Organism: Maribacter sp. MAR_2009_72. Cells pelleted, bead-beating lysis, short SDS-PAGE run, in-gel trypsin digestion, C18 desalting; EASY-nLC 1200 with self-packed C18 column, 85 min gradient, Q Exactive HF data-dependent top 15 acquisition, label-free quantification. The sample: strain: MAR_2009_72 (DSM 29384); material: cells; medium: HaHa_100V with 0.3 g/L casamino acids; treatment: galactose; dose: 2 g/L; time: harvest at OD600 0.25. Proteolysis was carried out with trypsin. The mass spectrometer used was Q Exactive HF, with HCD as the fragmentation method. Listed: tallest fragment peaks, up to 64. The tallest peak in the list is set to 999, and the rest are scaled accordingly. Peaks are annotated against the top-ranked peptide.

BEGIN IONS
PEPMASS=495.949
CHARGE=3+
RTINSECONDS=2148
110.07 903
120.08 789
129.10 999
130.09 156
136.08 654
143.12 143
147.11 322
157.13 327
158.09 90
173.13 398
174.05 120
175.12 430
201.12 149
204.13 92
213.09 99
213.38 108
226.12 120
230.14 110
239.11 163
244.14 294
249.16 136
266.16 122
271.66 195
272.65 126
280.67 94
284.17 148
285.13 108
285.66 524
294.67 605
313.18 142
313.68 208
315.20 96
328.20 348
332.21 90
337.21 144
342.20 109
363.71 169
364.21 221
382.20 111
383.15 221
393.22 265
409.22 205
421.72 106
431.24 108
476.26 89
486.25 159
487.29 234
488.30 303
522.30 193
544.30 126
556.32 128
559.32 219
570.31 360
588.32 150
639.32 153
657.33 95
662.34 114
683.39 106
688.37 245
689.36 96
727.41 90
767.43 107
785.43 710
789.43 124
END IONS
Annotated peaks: 147.11 y1, 284.17 y2, 431.24 y3, 688.37 y6, 785.43 y7, 393.22 y7²⁺, 244.14 b4²⁺, 588.32 b5, 294.67 b5²⁺, 129.10 y1-H2O, 130.09 y1-NH3, 266.16 y2-H2O, 332.21 b3-H2O, 570.31 b5-H2O, 285.66 b5-H2O²⁺, 683.39 b6-H2O, 342.20 b6-H2O²⁺, 239.11 internal HT, 285.13 internal FH, 639.32 internal PSGIFH, 110.07 H immonium, 120.08 F immonium
Ranked matches:
1. HVLHTIPSGIFHK | secure
Intensity explained: 50% | Bonds covered: 7 of 12 | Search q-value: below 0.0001 | Neutral mass: 1484.825 Da | Stretches of unproven order: H1-H4, S8-I10